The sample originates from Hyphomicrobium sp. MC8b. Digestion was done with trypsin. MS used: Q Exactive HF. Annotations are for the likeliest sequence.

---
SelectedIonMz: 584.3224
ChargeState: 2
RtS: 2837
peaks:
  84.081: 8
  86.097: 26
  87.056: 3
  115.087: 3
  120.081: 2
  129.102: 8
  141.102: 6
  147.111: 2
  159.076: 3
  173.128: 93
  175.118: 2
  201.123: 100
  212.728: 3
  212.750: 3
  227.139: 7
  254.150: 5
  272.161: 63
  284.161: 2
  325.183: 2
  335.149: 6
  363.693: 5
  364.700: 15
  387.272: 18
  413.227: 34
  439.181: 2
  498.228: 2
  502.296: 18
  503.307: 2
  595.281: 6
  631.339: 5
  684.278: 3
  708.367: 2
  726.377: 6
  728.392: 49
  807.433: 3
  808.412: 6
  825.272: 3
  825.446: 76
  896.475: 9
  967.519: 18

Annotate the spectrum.
86.10 is imm. L/I, 173.13 is a2, 201.12 is b2, 254.15 is b3-H2O, 272.16 is b3, 325.18 is b4-H2O, 364.70 is y6++, 387.27 is y3, 413.23 is y7++, 439.18 is int. PPED, 498.23 is int. PEDR, 502.30 is y4, 595.28 is int. PPEDR, 631.34 is y5, 708.37 is int. PPEDRI, 728.39 is y6, 807.43 is y7-H2O, 808.41 is y7-NH3, 825.45 is y7, 896.48 is y8, 967.52 is y9

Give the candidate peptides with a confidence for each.
SLAAPPEDRIV, 0.99

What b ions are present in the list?
b2 and b3.

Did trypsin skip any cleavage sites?
Yes: after R9 (1 in all).

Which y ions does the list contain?
y3, y4, y5, y6, y7, y8 and y9.